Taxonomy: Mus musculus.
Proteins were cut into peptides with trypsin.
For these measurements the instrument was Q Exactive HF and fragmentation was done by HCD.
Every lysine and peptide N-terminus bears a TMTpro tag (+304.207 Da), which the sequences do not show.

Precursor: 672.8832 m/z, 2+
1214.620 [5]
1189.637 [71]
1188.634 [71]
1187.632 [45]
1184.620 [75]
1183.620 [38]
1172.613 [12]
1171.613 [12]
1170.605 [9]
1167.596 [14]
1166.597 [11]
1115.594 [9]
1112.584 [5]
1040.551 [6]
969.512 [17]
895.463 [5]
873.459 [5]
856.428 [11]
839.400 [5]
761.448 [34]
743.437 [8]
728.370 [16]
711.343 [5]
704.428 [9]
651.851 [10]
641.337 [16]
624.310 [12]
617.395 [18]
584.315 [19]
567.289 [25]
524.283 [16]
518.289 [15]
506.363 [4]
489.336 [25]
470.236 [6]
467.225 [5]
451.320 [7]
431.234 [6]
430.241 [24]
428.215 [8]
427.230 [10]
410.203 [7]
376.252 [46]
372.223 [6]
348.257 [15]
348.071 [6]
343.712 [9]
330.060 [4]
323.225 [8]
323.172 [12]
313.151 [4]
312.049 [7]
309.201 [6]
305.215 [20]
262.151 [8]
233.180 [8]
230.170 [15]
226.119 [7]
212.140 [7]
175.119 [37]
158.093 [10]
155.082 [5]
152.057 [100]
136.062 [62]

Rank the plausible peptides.
ALQSGPPQSR - confident, 99%

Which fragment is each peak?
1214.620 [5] [?]
1189.637 [71] [?]
1188.634 [71] [?]
1187.632 [45] [?]
1184.620 [75] [?]
1183.620 [38] [?]
1172.613 [12] [?]
1171.613 [12] [?]
1170.605 [9] [?]
1167.596 [14] [?]
1166.597 [11] [?]
1115.594 [9] [?]
1112.584 [5] [?]
1040.551 [6] [?]
969.512 [17] [y9]
895.463 [5] [?]
873.459 [5] [?]
856.428 [11] [y8]
839.400 [5] [y8-NH3]
761.448 [34] [b5]
743.437 [8] [b5-H2O]
728.370 [16] [y7]
711.343 [5] [y7-NH3]
704.428 [9] [b4]
651.851 [10] [?]
641.337 [16] [y6]
624.310 [12] [y6-NH3]
617.395 [18] [b3]
584.315 [19] [y5]
567.289 [25] [y5-NH3]
524.283 [16] [?]
518.289 [15] [?]
506.363 [4] [?]
489.336 [25] [b2]
470.236 [6] [y4-NH3]
467.225 [5] [?]
451.320 [7] [?]
431.234 [6] [?]
430.241 [24] [?]
428.215 [8] [?]
427.230 [10] [?]
410.203 [7] [int(PPQS)]
376.252 [46] [b1]
372.223 [6] [?]
348.257 [15] [a1]
348.071 [6] [?]
343.712 [9] [?]
330.060 [4] [?]
323.225 [8] [?]
323.172 [12] [int(PPQ)]
313.151 [4] [int(PQS)]
312.049 [7] [?]
309.201 [6] [?]
305.215 [20] [cleaved tag]
262.151 [8] [y2]
233.180 [8] [?]
230.170 [15] [?]
226.119 [7] [?]
212.140 [7] [?]
175.119 [37] [y1]
158.093 [10] [y1-NH3]
155.082 [5] [?]
152.057 [100] [?]
136.062 [62] [?]

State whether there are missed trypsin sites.
None present.

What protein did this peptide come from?
Insulin-like growth factor 2 mRNA-binding protein 3 (Igf2bp3, Q9CPN8), residues 568 to 577.

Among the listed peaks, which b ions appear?
b1, b2, b3, b4 and b5.